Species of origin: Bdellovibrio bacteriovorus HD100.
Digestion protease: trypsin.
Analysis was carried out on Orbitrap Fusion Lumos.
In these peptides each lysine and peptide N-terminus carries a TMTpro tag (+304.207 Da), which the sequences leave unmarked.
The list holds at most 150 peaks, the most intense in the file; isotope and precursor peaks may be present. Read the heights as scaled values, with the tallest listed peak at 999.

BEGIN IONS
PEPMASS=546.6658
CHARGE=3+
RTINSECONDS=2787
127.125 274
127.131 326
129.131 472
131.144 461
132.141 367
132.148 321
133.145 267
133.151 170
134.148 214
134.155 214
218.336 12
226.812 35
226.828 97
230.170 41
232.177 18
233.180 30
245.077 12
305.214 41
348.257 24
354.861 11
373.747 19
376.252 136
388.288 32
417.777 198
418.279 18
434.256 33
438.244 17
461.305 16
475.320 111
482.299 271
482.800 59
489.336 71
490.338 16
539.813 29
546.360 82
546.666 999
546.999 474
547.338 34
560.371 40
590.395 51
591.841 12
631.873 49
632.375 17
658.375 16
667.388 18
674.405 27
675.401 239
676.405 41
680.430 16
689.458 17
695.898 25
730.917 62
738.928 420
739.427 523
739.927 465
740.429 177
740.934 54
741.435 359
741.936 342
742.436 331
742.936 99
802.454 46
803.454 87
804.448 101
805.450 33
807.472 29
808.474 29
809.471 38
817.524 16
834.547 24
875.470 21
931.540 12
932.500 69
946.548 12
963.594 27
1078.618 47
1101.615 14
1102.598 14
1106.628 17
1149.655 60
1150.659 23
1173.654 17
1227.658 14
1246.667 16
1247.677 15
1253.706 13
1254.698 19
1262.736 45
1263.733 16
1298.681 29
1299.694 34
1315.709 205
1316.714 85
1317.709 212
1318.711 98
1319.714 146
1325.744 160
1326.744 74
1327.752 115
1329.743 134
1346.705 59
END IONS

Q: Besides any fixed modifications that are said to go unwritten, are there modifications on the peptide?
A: Modifications to report: none.

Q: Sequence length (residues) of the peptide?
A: It has 10 residues.

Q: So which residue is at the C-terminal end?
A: Arginine, i.e. R.

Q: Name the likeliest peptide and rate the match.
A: ALADEAGVKR
Probability correct: 0.99

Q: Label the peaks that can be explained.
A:
m/z 127.125: reporter
m/z 127.131: reporter
m/z 129.131: reporter
m/z 131.144: reporter
m/z 132.141: reporter
m/z 132.148: reporter
m/z 133.145: reporter
m/z 133.151: reporter
m/z 134.148: reporter
m/z 134.155: reporter
m/z 305.214: cleaved tag
m/z 348.257: a1
m/z 373.747: y4-NH3++
m/z 376.252: b1
m/z 417.777: y5++
m/z 418.279: y5++ M+1
m/z 482.299: y6++
m/z 482.800: y6++ M+1
m/z 489.336: b2
m/z 490.338: b2 M+1
m/z 539.813: y7++
m/z 546.666: parent+++
m/z 546.999: parent+++ M+1
m/z 547.338: parent+++ M+2
m/z 560.371: b3
m/z 590.395: y2-NH3
m/z 631.873: y9++
m/z 632.375: y9++ M+1
m/z 675.401: b4
m/z 676.405: b4 M+1
m/z 689.458: y3-NH3
m/z 804.448: b5
m/z 805.450: b5 M+1
m/z 817.524: y5-NH3
m/z 834.547: y5
m/z 932.500: b7
m/z 963.594: y6
m/z 1078.618: y7
m/z 1149.655: y8
m/z 1150.659: y8 M+1
m/z 1262.736: y9
m/z 1263.733: y9 M+1

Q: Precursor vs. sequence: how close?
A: The expected m/z is 546.6659, making the error -0.1 ppm.

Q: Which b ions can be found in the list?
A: b1, b2, b3, b4, b5 and b7.

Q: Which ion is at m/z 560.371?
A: The signal at m/z 560.371 corresponds to b3, namely the first 3 residues (ALA), charge 1+.

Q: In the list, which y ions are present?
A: y5, y6, y7, y8 and y9.